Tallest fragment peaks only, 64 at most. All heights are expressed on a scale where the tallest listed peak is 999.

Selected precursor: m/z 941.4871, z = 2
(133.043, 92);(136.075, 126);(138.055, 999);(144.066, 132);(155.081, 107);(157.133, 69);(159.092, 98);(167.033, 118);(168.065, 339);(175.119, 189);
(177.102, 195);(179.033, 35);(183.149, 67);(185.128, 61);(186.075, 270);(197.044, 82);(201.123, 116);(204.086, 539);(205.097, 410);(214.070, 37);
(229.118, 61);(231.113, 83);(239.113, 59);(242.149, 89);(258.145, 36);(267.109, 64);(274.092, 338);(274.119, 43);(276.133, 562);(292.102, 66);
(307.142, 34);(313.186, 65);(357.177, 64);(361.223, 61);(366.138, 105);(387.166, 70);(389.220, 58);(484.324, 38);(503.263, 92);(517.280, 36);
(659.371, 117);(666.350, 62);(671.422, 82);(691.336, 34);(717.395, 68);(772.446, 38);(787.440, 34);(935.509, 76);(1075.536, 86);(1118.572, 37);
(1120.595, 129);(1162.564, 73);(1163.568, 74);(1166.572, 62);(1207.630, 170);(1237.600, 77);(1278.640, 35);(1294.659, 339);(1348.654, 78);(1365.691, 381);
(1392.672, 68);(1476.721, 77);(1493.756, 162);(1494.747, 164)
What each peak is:
- 136.075: Y immonium
- 177.102: a2
- 205.097: b2
- 258.145: y2-NH3
- 276.133: b3
- 313.186: int. ALQ
- 361.223: a4
- 389.220: b4
- 503.263: y4
- 517.280: b5
- 659.371: y5
- 772.446: y6
- 935.509: y7
- 1120.595: y9
- 1207.630: y10
- 1294.659: y11
- 1348.654: y12-NH3
- 1365.691: y12
- 1476.721: y13-NH3
- 1493.756: y13
Leading candidate: GFALQASSGQYIRPMQK 0.99
Formula: C83H132N24O24S
Monoisotopic mass: 1880.9567 Da
Explained intensity: 37%
Backbone bonds with an ion: 11 of 16
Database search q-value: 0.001
Species: Homo sapiens
Neutral mass: 1880.960 Da

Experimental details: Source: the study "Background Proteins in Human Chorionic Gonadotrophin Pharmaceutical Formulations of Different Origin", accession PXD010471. Sample organism: Homo sapiens. The protease here was trypsin. MS/MS on Q Exactive, fragmentation by HCD.